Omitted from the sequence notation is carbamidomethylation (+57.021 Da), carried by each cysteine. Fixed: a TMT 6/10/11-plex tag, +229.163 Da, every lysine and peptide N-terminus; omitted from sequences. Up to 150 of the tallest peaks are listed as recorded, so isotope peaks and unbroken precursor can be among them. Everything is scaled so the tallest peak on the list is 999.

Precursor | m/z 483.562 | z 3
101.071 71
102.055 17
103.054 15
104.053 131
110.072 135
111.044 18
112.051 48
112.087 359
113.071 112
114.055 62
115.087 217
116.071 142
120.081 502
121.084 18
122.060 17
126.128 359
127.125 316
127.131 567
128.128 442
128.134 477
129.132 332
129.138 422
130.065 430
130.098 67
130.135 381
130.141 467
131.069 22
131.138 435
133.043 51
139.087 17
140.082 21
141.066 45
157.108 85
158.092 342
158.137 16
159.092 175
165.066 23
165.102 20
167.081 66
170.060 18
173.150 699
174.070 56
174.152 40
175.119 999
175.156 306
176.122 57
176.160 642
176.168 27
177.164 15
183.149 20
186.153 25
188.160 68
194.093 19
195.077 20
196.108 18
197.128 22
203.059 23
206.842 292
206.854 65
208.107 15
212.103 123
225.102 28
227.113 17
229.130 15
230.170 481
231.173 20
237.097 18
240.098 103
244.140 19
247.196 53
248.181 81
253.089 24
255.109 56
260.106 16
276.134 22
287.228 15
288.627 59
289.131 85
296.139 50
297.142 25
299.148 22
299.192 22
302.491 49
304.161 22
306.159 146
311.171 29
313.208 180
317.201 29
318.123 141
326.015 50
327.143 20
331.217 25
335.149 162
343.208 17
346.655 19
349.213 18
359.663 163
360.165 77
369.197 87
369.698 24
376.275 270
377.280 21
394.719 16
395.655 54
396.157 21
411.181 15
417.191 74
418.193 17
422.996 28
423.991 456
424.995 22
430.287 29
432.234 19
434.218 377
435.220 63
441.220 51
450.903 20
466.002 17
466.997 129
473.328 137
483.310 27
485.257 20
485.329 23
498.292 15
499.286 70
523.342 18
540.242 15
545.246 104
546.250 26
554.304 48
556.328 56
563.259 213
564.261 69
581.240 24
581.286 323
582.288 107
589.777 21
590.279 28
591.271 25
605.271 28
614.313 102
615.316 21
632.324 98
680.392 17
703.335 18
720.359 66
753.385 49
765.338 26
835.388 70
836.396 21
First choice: T(ph)WDRFQMR - 99%
Mods: phosphorylation on T1 | Matched intensity: 55% | From protein: Small ribosomal subunit protein uS10 (RPS20, P60866) | Position in protein: 76-83 | Measured neutral mass: 1447.664 Da
Peak labels:
175.119,y1
127.131,reporter
120.081,F immonium
230.170,intact tag
128.134,reporter
130.141,reporter
128.128,reporter
131.138,reporter
129.138,reporter
130.135,reporter
434.218,y3
112.087,R-NH3 immonium
126.128,reporter
158.092,y1-NH3
129.132,reporter
581.286,y4
127.125,reporter
563.259,b6-H2O++
159.092,W immonium
306.159,y2
104.053,M immonium
582.288,y4 13C
614.313,b3-H3PO4
369.197,y5++
157.108,y1-H2O
289.131,y2-NH3
417.191,y3-NH3
101.071,Q immonium
499.286,b2-H3PO4
835.388,y6-NH3
720.359,y5-NH3
435.220,y3 13C
176.122,y1 13C
369.698,y5++ 13C
836.396,y6-NH3 13C
615.316,b3-H3PO4 13C
450.903,precursor-H3PO4+++
231.173,intact tag 13C
432.234,internal RFQ
121.084,F immonium 13C
418.193,y3-NH3 13C
411.181,b1

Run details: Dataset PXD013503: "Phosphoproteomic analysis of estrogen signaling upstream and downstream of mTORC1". organism=Homo sapiens. Conditions of this sample: strain: MCF-7; material: cells; mixed conditions: estrogen; estrogen plus rapamycin. Spectra from Q Exactive.